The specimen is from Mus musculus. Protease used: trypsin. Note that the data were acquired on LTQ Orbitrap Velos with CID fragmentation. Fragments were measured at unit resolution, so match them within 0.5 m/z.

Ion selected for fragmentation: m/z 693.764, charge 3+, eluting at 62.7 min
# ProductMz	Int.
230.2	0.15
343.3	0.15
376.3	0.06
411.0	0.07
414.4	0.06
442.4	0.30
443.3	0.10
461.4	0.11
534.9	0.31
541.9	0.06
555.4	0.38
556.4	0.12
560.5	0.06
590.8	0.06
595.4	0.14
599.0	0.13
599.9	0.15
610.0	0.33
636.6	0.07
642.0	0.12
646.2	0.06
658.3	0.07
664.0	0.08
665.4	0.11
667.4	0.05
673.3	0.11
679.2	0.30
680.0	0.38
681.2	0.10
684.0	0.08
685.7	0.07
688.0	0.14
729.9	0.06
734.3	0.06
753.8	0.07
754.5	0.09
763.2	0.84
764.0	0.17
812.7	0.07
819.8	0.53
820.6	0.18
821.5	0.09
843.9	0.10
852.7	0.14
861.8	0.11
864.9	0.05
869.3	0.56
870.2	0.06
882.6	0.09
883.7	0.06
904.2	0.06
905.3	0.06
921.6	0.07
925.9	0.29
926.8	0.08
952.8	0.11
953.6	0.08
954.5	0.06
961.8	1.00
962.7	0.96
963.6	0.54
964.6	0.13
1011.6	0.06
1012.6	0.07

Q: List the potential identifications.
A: [+229.1629]-LVLPTEEFTSK[+229.1629]K[+229.1629]
Estimated probability: 99%

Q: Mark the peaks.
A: 376.3 (y1) | 411.0 (y3^2) | 921.6 (y4) | 461.4 (y4^2) | 534.9 (y5^2) | 664.0 (y7^2) | 763.2 (y9^2) | 819.8 (y10^2) | 869.3 (y11^2) | 343.3 (b1) | 442.4 (b2) | 555.4 (b3) | 882.6 (b6) | 1011.6 (b7) | 852.7 (b11^2) | 414.4 (a2) | 688.0 (precursor-H2O^3) | 443.3 (b2 13C) | 556.4 (b3 13C) | 883.7 (b6 13C)